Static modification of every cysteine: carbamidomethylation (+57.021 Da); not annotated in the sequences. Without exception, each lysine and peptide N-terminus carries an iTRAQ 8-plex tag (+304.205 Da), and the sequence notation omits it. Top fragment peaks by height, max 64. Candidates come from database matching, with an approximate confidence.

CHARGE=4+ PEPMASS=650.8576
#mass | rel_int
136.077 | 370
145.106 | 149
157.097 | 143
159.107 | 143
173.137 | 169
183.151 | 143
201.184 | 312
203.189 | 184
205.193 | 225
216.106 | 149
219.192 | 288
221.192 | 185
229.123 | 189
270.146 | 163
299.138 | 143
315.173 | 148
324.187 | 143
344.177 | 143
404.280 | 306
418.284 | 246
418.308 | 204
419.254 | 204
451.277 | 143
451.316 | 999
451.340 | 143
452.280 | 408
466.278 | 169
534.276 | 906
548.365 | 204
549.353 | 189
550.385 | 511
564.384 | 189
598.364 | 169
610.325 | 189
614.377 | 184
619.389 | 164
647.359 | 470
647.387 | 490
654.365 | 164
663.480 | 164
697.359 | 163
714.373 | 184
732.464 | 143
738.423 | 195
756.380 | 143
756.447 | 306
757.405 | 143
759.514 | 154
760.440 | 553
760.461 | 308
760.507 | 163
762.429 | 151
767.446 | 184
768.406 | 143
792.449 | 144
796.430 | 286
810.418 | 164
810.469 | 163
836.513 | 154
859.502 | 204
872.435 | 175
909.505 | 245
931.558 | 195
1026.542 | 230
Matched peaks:
  451.316 y1
  550.385 y2
  663.480 y3
  419.254 b1
  534.276 b2
  647.359 b3
  760.461 b4
  859.502 b5
Candidate peptides:
- NDLLVAADSITNTMSSLVK (probable)
Elemental formula: C98[13C]14H194N28[15N]2O37S; Calculated mass: 2599.4352 Da; Error: -13.0 ppm; Matched intensity: 25%; Bond coverage: 8 of 18; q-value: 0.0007; Species: Felis catus; Order not shown by the fragments: A6-S16

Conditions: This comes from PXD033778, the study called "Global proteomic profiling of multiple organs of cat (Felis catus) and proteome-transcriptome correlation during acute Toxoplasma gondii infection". The sample originates from Felis catus. Recorded for this sample: time: 7 days post-infection. Digestion protease: trypsin. Mass spectrometer used: TripleTOF 5600.